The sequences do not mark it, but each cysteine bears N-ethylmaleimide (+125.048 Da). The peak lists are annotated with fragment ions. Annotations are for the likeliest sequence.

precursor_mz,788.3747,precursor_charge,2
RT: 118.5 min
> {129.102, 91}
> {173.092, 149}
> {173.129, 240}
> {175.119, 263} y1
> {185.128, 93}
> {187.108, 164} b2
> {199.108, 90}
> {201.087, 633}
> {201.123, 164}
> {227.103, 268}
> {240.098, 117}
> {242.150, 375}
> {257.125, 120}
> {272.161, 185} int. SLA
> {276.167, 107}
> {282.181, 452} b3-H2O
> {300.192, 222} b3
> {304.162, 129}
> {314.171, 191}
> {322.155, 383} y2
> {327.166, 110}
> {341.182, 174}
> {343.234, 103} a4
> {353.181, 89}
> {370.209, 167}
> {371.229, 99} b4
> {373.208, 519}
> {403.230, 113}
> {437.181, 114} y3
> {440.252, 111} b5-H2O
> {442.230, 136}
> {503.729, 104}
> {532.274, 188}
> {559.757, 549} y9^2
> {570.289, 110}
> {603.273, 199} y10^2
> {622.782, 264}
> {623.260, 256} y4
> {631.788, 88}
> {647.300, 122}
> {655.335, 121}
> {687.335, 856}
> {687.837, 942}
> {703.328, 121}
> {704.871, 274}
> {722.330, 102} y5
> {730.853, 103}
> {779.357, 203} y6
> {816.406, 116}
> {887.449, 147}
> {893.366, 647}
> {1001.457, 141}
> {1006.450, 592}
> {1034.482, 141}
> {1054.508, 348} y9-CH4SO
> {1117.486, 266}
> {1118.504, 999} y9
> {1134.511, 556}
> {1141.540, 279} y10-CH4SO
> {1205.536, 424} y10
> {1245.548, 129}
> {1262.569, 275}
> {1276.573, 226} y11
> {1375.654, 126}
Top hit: VSLASPNQGVWDM[+15.9949]R (prob. 0.90)
Monoisotopic mass: 1574.7511 Da | Precursor mass error: -10.3 ppm | From protein: Protein argonaute-1 (AGO1, Q32KD4) | Measured neutral mass: 1574.735 Da

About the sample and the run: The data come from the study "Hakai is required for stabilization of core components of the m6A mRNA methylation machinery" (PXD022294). Sample source (organism): Drosophila melanogaster. Sample conditions: strain: S2R+; material: cells; genotype: control knockdown (lacZ dsRNA). Digestion: trypsin. These are HCD spectra acquired on Q Exactive Plus.